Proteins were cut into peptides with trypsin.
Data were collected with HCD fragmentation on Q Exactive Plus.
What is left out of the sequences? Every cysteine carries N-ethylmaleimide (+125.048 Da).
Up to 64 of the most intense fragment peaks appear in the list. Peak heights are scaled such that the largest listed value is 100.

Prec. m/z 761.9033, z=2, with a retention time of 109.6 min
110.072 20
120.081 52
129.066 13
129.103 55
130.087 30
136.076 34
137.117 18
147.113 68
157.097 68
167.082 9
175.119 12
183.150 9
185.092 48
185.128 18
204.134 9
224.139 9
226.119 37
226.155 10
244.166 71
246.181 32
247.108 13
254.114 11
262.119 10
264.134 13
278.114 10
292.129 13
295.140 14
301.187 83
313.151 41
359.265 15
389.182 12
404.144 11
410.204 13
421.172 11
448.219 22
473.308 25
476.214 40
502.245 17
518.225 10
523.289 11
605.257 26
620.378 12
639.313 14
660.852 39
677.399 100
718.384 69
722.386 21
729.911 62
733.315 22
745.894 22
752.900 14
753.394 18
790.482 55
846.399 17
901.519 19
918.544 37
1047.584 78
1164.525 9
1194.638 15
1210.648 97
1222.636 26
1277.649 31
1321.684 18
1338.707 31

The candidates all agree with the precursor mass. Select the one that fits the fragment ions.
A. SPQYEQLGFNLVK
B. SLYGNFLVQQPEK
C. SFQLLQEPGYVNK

Option A. b and y ions with a match: 19 for A, 2 for B and 3 for C.

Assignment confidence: 99%
Peak labels: 147.113 (y1), 246.181 (y2), 359.265 (y3), 473.308 (y4), 620.378 (y5), 677.399 (y6), 790.482 (y7), 918.544 (y8), 1047.584 (y9), 1210.648 (y10), 1338.707 (y11), 718.384 (y12²⁺), 185.092 (b2), 313.151 (b3), 476.214 (b4), 605.257 (b5), 733.315 (b6), 846.399 (b7), 1164.525 (b10), 129.103 (y1-H2O), 130.087 (y1-NH3), 901.519 (y8-NH3), 1321.684 (y11-NH3), 660.852 (y11-H2O²⁺), 167.082 (b2-H2O), 295.140 (b3-H2O), 157.097 (a2), 448.219 (a4), 752.900 (precursor-H2O²⁺), 226.119 (int PQ), 262.119 (int FN), 264.134 (int QY-CO), 292.129 (int QY), 389.182 (int PQY), 421.172 (int QYE), 518.225 (int PQYE), 120.081 (immonium F), 136.076 (immonium Y), 753.394 (precursor-H2O²⁺ iso1)